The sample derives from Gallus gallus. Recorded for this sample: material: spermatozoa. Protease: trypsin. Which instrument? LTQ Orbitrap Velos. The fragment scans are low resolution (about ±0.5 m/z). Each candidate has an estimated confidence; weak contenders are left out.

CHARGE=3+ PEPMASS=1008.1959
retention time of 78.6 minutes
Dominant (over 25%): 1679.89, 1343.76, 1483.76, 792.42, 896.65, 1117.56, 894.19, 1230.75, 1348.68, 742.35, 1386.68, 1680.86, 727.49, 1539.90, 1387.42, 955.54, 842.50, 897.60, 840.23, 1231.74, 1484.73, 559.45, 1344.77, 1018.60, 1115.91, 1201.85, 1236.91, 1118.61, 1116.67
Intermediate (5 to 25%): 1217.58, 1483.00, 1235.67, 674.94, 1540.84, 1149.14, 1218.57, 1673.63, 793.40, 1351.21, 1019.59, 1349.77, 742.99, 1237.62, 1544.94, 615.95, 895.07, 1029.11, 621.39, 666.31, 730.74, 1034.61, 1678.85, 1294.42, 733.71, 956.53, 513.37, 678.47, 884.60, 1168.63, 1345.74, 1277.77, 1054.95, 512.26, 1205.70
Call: HIADLAGNPEVILPVPAFNVINGGSHAGNK isolated at M+1 (90%)
Monoisotopic mass: 3020.5832 Da
Intensity explained: 48%
Bonds covered: 12 of 29
Observed mass: 3021.566 Da (M+1 peak)
Order taken from the database: H1-I2, A3-L5, P9-E10, P14-V15, P16-V20, I21-N22, G23-K30
Assigned peaks:
- 559.45: b11²⁺
- 615.95: b12²⁺
- 621.39: b6
- 678.47: b7
- 727.49: y8
- 742.35: y15²⁺
- 792.42: b8
- 793.40: b8+i
- 840.23: y17²⁺
- 896.65: y18²⁺
- 1018.60: b10
- 1019.59: b10+i
- 1034.61: b20²⁺
- 1115.91: y22²⁺
- 1117.56: b11
- 1118.61: b11+i
- 1230.75: b12
- 1231.74: b12+i
- 1236.91: y25²⁺
- 1343.76: b13
- 1344.77: b13+i
- 1386.68: y28²⁺
- 1539.90: b15
- 1540.84: b15+i
- 1678.85: y17